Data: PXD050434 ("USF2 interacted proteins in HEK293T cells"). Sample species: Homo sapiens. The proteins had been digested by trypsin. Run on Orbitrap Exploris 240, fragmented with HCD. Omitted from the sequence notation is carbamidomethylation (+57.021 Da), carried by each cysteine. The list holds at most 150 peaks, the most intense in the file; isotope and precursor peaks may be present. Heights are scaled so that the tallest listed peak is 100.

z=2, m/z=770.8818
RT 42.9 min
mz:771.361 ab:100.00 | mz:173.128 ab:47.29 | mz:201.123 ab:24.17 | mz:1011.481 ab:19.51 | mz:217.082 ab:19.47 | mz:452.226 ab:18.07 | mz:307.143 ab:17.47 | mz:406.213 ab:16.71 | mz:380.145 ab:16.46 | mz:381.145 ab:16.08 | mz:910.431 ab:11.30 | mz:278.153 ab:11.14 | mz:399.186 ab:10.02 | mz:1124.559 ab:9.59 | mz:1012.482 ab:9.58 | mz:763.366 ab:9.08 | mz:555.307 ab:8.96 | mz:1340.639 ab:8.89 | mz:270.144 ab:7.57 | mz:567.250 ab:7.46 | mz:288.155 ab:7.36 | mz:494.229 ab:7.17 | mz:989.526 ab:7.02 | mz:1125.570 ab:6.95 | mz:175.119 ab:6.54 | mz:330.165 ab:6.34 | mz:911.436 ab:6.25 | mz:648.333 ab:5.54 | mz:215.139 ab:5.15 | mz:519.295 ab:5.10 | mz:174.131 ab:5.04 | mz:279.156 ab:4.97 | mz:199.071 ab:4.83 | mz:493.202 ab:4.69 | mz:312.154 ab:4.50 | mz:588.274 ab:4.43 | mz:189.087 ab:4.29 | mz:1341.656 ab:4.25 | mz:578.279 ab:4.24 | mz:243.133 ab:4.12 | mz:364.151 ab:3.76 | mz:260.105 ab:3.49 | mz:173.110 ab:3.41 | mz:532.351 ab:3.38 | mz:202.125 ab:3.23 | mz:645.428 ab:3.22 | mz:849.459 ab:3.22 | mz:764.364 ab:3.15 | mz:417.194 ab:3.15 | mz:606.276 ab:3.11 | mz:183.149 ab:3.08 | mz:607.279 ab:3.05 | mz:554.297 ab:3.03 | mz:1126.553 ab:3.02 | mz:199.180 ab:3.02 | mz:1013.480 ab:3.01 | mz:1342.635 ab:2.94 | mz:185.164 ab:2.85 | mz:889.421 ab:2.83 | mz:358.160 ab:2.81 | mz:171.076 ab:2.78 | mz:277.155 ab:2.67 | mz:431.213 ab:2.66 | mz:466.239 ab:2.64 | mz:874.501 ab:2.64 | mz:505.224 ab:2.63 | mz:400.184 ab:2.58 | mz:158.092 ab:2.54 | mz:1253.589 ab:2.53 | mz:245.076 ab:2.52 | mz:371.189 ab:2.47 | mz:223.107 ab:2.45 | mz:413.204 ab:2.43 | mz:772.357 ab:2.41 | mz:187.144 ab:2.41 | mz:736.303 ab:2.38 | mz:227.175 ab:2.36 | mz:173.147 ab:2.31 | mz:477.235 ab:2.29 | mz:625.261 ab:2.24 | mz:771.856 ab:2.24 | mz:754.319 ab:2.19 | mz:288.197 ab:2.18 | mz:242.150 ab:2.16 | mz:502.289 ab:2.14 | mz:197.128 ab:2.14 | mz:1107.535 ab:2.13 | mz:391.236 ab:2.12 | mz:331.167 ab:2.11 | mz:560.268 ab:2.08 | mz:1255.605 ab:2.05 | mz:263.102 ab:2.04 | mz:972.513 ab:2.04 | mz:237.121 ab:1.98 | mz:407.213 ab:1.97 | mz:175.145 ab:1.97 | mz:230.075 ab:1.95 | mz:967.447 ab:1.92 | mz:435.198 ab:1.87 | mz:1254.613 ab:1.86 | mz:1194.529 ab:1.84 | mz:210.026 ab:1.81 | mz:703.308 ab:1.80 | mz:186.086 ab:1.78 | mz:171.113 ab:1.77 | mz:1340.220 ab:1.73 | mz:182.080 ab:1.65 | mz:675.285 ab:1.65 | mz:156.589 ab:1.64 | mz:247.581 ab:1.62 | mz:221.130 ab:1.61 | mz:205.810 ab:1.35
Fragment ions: 173.128 a2, 174.131 a2 isotope, 187.144 internal-LT-CO, 189.087 internal-SE-CO, 197.128 internal-LT-H2O, 199.071 internal-SE-H2O, 201.123 b2, 202.125 b2 isotope, 215.139 internal-LT, 217.082 internal-SE, 243.133 internal-EL, 245.076 internal-DE, 260.105 internal-VC, 263.102 internal-FD, 270.144 b3-H2O, 288.155 b3, 307.143 y2, 312.154 internal-LSE-H2O, 330.165 internal-LSE, 331.167 internal-LSE isotope, 358.160 internal-DEI, 364.151 internal-TFD, 399.186 b4-H2O, 406.213 y3, 407.213 y3 isotope, 417.194 b4, 431.213 internal-SELT, 477.235 internal-LTFD, 519.295 y4, 648.333 y5, 763.366 y6, 764.364 y6 isotope, 910.431 y7, 911.436 y7 isotope, 1011.481 y8, 1012.482 y8 isotope, 1013.480 y8 2nd isotope, 1107.535 y9-NH3, 1124.559 y9, 1125.570 y9 isotope, 1340.639 y11
Candidate sequences:
- SLSELTFDEIVCK (0.99)
Formula: C67H109N15O24S
Intensity explained: 47%
Bonds covered: 10 of 12
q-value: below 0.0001
From protein: E3 ubiquitin-protein ligase DZIP3 (DZIP3, Q86Y13)
Position in protein: 1067-1079
Order not fixed by the main ion series: S1-L2, C12-K13